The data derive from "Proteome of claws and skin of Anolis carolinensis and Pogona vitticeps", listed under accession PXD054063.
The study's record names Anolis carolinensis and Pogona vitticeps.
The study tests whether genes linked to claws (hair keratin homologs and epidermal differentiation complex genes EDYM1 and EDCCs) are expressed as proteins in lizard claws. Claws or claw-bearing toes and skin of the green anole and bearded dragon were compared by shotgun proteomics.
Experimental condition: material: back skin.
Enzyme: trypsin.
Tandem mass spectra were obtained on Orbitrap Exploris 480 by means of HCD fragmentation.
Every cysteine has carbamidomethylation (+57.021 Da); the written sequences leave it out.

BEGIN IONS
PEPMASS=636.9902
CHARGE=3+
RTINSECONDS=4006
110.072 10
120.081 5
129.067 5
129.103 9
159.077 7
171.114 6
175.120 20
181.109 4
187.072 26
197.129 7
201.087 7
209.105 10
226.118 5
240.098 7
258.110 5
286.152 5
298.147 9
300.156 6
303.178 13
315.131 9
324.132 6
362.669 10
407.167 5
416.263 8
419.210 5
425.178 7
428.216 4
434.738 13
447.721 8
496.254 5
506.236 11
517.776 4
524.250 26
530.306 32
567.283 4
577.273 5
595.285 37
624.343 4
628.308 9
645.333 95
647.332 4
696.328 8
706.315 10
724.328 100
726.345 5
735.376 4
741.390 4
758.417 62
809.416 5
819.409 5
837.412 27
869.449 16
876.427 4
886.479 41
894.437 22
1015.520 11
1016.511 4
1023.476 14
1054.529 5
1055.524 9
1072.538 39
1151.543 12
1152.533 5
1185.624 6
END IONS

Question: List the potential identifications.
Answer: HADTVAELGEQIDNLQR
Estimated probability: 0.99

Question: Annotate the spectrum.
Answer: 110.072 (imm H); 159.077 (int. AD-28); 171.114 (int. VA); 175.120 (y(1)); 181.109 (a(2)); 187.072 (int. AD); 201.087 (int. AE); 209.105 (b(2)); 240.098 (int. EQ-18); 258.110 (int. EQ); 286.152 (y(2)-17); 298.147 (b(6)^2); 300.156 (int. VAE); 303.178 (y(2)); 315.131 (int. GEQ); 324.132 (b(3)); 362.669 (b(7)^2); 407.167 (b(4)-18); 416.263 (y(3)); 419.210 (b(8)^2); 425.178 (b(4)); 428.216 (int. LGEQ); 434.738 (y(7)-18^2); 447.721 (b(9)^2); 496.254 (a(5)); 506.236 (b(5)-18); 524.250 (b(5)); 530.306 (y(4)); 577.273 (b(6)-18); 595.285 (b(6)); 628.308 (y(5)-17); 645.333 (y(5)); 696.328 (a(7)); 706.315 (b(7)-18); 724.328 (b(7)); 741.390 (y(6)-17); 758.417 (y(6)); 809.416 (a(8)); 819.409 (b(8)-18); 837.412 (b(8)); 869.449 (y(7)-17); 876.427 (b(9)-18); 886.479 (y(7)); 894.437 (b(9)); 1015.520 (y(8)); 1023.476 (b(10)); 1054.529 (y(9)-18); 1055.524 (y(9)-17); 1072.538 (y(9)); 1151.543 (b(11)); 1185.624 (y(10))

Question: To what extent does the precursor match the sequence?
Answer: m/z (calc) = 636.9852; error = +7.9 ppm.

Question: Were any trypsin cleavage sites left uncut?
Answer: No missed cleavages.

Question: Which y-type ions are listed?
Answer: y1, y2, y3, y4, y5, y6, y7, y8, y9 and y10.

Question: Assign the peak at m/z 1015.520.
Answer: Identity of m/z 1015.520: y(8) - the last 8 residues (EQIDNLQR), charge 1+.